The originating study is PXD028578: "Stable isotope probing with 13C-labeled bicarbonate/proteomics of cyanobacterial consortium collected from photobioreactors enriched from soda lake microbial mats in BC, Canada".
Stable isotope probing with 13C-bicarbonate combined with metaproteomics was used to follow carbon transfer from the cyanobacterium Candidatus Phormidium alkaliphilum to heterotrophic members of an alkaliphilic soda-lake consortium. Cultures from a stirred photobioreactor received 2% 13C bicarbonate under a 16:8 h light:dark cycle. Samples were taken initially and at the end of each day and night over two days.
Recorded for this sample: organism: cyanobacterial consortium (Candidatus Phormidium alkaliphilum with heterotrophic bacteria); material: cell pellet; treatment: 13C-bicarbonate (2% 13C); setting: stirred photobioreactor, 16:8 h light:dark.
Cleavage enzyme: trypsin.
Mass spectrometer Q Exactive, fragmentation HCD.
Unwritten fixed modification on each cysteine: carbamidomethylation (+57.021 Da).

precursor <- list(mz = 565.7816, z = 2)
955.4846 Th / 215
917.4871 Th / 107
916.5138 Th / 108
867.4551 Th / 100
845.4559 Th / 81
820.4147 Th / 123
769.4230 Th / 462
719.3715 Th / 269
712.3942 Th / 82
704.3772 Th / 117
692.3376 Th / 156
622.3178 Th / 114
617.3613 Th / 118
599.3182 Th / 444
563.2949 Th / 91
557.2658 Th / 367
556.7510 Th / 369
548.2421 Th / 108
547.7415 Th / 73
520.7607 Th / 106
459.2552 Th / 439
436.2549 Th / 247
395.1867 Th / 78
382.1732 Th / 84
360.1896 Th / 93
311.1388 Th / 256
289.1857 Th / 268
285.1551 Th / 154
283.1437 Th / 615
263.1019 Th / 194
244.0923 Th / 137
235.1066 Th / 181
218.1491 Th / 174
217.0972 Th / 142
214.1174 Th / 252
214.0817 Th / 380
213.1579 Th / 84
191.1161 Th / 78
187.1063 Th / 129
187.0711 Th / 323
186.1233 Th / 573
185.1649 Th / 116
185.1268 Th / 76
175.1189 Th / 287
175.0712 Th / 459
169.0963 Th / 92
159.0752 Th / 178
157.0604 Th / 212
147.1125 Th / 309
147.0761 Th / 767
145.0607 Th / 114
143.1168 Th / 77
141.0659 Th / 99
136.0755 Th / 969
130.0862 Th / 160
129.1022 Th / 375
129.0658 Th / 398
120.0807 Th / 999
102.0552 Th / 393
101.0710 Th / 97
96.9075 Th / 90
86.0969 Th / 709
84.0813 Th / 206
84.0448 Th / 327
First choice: FYTPYPNTK (very likely)
Modified residues: none
Elemental formula: C55H75N11O15
Explained intensity: 33%
Backbone bonds with an ion: 5 of 8
Residues the ladder does not order: F1-Y2, P6-T8
Annotated peaks: 84.08 -> immonium K-17; 120.08 -> immonium F; 129.10 -> y1-18; 130.09 -> y1-17; 136.08 -> immonium Y; 147.11 -> y1; 283.14 -> a2; 311.14 -> b2; 360.19 -> y6^2; 459.26 -> y4; 557.27 -> p-17^2; 622.32 -> y5; 719.37 -> y6; 820.41 -> y7
Likely also present: SSGEGIYFAAK (2+, m/z 565.28): 175.07 -> b2; 218.15 -> y2; 289.19 -> y3; 436.25 -> y4; 599.32 -> y5; 769.42 -> y7; 955.48 -> y9